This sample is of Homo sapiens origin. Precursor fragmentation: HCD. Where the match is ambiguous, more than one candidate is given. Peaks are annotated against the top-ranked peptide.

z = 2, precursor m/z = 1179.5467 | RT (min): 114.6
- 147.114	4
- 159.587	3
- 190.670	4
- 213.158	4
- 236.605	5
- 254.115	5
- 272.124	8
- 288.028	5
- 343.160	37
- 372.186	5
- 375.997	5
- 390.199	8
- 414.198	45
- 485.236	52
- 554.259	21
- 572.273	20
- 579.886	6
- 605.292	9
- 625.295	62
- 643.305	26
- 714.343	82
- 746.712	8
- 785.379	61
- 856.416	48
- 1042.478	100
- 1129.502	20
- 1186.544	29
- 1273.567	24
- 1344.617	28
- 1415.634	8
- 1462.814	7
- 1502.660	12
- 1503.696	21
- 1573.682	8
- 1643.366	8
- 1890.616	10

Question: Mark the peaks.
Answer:
147.114 y1
390.199 y4
605.292 y7
1042.478 y12
1129.502 y13
1186.544 y14
1273.567 y15
1344.617 y16
1415.634 y17
1502.660 y18
1573.682 y19
272.124 b3
343.160 b4
414.198 b5
485.236 b6
572.273 b7
643.305 b8
714.343 b9
785.379 b10
856.416 b11
372.186 y4-H2O
254.115 b3-H2O
554.259 b7-H2O
625.295 b8-H2O

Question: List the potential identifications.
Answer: [Acetyl]-ASAAAASAAAASAASGSPGPGEGSAGGEK [secure]